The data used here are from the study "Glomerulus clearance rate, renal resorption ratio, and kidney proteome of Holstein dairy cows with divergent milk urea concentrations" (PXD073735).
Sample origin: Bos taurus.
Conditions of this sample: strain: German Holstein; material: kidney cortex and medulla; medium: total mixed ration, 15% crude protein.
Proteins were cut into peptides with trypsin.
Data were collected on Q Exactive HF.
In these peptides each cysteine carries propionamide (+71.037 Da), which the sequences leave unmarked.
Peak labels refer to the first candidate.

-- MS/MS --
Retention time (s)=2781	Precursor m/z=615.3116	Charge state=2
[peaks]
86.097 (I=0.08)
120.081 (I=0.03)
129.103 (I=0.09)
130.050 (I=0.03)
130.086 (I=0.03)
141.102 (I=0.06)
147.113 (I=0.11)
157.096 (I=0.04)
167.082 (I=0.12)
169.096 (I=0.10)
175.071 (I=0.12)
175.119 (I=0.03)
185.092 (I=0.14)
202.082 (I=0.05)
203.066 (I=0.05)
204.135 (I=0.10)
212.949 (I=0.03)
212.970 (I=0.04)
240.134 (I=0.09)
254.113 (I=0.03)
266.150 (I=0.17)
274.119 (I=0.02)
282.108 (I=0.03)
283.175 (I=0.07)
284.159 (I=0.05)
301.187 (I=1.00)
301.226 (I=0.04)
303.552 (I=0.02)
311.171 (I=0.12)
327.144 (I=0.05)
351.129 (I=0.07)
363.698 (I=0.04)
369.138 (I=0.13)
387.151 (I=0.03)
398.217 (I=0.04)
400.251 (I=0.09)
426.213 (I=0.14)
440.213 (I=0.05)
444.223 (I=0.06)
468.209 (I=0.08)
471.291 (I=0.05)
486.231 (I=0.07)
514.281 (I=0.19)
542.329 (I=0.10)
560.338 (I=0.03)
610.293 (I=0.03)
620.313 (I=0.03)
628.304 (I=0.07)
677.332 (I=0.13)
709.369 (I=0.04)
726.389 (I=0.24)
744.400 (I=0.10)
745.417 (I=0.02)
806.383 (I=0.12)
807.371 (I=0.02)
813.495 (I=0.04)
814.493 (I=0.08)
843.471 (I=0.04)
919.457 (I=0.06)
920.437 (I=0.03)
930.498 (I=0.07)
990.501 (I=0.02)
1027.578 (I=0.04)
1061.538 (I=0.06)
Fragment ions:
mz,ion
129.103,y1-H2O+
130.086,y1-NH3+
147.113,y1+
157.096,int SP-CO
167.082,int SP-H2O
175.071,a2+
185.092,int SP
203.066,b2+
204.135,y2+
274.119,int W[Oxidation]A
282.108,b3-H2O+
283.175,y3-H2O+
284.159,y3-NH3+
301.187,y3+
369.138,b4-H2O+
387.151,b4+
400.251,y4+
444.223,int VW[Oxidation]AA
468.209,b5-H2O+
471.291,y5+
486.231,int PSVW[Oxidation]
514.281,y10++
542.329,y6+
628.304,int PSVW[Oxidation]AA
744.400,y7+
843.471,y8+
930.498,y9+
Plausible peptides:
  DSPSVW[Oxidation]AAVPGK, 90%
PTMs: oxidation on W6 | Formula: C55H84N14O18 | Theoretical neutral mass: 1228.6088 Da | Share of listed intensity explained: 57% | Cleavages seen: 10 of 11 | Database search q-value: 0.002 | From protein: Profilin-1 (PFN1, P02584) | Position in protein: 27-38 | Neutral mass: 1228.609 Da